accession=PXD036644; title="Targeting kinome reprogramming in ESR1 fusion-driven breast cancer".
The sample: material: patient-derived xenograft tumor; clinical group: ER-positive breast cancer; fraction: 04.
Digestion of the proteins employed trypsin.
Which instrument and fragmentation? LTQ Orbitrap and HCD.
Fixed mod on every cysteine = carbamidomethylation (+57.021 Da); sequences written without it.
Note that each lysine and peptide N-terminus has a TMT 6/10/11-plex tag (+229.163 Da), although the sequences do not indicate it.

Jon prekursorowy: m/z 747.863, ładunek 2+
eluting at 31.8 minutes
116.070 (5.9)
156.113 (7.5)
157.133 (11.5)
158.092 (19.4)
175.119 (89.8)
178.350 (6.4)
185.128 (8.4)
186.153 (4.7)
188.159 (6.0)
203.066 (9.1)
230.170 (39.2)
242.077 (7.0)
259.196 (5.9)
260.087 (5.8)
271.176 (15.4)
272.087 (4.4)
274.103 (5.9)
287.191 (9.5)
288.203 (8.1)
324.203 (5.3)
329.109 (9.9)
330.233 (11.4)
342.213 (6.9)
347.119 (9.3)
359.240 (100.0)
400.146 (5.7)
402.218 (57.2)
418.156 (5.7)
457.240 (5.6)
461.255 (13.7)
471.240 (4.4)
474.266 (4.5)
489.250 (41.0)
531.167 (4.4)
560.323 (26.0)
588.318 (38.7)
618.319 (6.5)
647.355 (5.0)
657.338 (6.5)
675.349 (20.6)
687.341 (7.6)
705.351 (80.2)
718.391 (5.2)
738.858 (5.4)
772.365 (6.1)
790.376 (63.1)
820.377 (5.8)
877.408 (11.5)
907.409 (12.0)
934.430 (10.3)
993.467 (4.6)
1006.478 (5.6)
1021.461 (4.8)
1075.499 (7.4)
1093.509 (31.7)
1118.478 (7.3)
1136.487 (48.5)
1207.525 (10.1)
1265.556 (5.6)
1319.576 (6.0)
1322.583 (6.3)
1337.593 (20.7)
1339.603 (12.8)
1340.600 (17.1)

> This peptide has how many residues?
Its length is 13 residues.

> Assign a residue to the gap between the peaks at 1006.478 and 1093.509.
The peaks are 87.031 apart, matching serine (S) with residue mass 87.032.

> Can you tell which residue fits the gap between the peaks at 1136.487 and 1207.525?
Here the gap is 71.038, a match for alanine (A) with its residue mass of 71.037.

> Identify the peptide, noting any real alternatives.
- GDSVSDSGSDALR: near certain, 99%

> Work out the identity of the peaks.
359.24: y3; 175.12: y1; 705.35: y7; 790.38: b6; 402.22: b2; 1136.49: b10; 489.25: b3; 230.17: intact tag; 588.32: b4; 1093.51: y11; 560.32: a4; 675.35: b5; 158.09: y1-NH3; 271.18: y2-NH3; 461.26: a3; 907.41: y9; 157.13: int(AL-CO); 877.41: b7; 934.43: b8; 1207.53: b11; 287.19: b1; 347.12: int(SDSG); 203.07: int(DS); 185.13: int(AL); 288.20: y2; 687.34: y7-H2O; 1075.50: y11-H2O; 1118.48: b10-H2O; 242.08: int(DSG-H2O); 342.21: y3-NH3; 618.32: y6; 657.34: b5-H2O; 772.37: b6-H2O; 274.10: int(SDA); 259.20: a1; 820.38: y8; 260.09: int(DSG); 457.24: y4-NH3; 1006.48: y10; 738.86: p-H2O 2+; 647.36: a5; 1021.46: b9; 993.47: a9; 474.27: y4; 471.24: b3-H2O

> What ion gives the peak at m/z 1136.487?
The peak at m/z 1136.487 comes from b10, that is, the first 10 residues (GDSVSDSGSD), charge 1+.